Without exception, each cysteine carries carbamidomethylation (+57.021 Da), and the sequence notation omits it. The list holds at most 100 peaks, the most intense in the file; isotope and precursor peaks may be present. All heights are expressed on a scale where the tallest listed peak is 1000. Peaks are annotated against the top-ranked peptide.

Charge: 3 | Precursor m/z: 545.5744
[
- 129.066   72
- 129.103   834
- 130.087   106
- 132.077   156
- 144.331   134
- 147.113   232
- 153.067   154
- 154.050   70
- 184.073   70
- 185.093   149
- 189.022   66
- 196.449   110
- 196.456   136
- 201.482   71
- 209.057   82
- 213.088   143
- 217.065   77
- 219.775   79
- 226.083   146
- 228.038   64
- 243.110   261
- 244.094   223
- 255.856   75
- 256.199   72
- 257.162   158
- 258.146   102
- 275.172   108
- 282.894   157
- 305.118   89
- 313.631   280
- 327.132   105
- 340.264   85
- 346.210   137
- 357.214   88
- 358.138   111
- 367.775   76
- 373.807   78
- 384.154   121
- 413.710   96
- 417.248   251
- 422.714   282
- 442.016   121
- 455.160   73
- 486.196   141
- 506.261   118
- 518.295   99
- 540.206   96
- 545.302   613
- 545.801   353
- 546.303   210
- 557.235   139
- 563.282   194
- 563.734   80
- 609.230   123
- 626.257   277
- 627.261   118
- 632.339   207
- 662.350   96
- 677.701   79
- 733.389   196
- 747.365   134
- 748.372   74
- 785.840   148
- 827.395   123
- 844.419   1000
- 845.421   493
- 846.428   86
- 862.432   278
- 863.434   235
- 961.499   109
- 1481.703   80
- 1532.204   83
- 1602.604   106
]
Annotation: 129.103 y1-H2O, 130.087 y1-NH3, 147.113 y1, 185.093 int(PD-CO), 213.088 int(PD), 226.083 b2-NH3, 243.110 b2, 244.094 int(QD), 257.162 y2-H2O, 258.146 y2-NH3, 275.172 y2, 327.132 int(PDN), 346.210 y3, 358.138 b3, 413.710 y8-H2O(2+), 417.248 y4, 422.714 y8(2+), 486.196 b4, 518.295 y5, 540.206 b5-NH3, 557.235 b5, 626.257 b6-H2O, 627.261 b6-H2O 13C, 632.339 y6, 747.365 y7, 748.372 y7 13C, 827.395 y8-NH3, 844.419 y8, 845.421 y8 13C, 846.428 y8 13C2
Peptide matches:
#1 NQDQASM[+15.9949]PDNTAAQK: 0.99
Chemical formula: C63H103N21O28S
Calculated monoisotopic mass: 1633.7002 Da
Error: +0.7 ppm
Matched intensity: 53%
Backbone bonds with an ion: 12 of 14
From protein: Myosin-10-like (myh14, A0A671X9Y8)
Location: 399-413
Observed mass: 1633.701 Da
Order not shown by the fragments: N1-Q2, S6-M7

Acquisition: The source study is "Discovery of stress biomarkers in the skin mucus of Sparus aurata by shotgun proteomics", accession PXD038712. Species: Sparus aurata. The sample: material: skin mucus; treatment: hypoxia. Protein cleavage by trypsin. Tandem mass spectra were obtained on Q Exactive.